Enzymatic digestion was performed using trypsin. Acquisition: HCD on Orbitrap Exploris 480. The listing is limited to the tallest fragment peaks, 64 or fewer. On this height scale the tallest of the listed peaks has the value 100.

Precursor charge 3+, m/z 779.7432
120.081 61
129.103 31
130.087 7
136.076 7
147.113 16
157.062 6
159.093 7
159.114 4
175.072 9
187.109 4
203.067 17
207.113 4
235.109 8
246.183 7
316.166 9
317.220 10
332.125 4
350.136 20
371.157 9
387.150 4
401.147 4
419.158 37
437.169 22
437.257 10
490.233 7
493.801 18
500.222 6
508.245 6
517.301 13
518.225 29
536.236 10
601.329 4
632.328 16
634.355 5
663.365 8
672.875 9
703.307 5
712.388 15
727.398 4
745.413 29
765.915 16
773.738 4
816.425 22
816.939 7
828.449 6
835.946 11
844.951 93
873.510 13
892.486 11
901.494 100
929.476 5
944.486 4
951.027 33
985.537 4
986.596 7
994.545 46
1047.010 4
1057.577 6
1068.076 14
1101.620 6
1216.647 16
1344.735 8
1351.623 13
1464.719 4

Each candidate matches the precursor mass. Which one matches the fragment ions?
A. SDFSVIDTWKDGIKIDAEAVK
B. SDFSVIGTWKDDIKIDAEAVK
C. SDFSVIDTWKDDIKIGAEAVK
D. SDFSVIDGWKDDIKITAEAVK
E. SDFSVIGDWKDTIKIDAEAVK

Which one? B, SDFSVIGTWKDDIKIDAEAVK. How many b and y ions match? 22 for A, 27 for B, 14 for C, 14 for D and 23 for E.

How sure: 0.99
Identified fragments:
y(16)^2	901.494
y(15)^2	844.951
immonium F	120.081
y(18)^2	994.545
b(4)-H2O	419.158
y(17)^2	951.027
y(1)-H2O	129.103
b(5)-H2O	518.225
y(7)	745.413
b(4)	437.169
b(3)	350.136
y(9)^2	493.801
b(2)	203.067
y(13)^2	765.915
y(6)	632.328
y(11)	1216.647
y(1)	147.113
y(19)^3	712.388
y(19)^2	1068.076
b(12)	1351.623
y(5)	517.301
y(8)	873.510
y(16)-H2O^2	892.486
y(15)-H2O^2	835.946
y(8)^2	437.257
y(3)	317.220
b(5)	536.236
a(2)	175.072
y(12)^2	672.875
y(18)^3	663.365
y(12)	1344.735
int FS	235.109
y(1)-NH3	130.087
y(9)	986.596
immonium W	159.093
y(2)	246.183
a(5)	508.245
y(10)	1101.620
prec-H2O^3	773.738
y(18)-H2O^2	985.537
int SV	187.109
b(3)-H2O	332.125
y(7)-H2O	727.398
y(3)^2	159.114
b(13)	1464.719
int FS-CO	207.113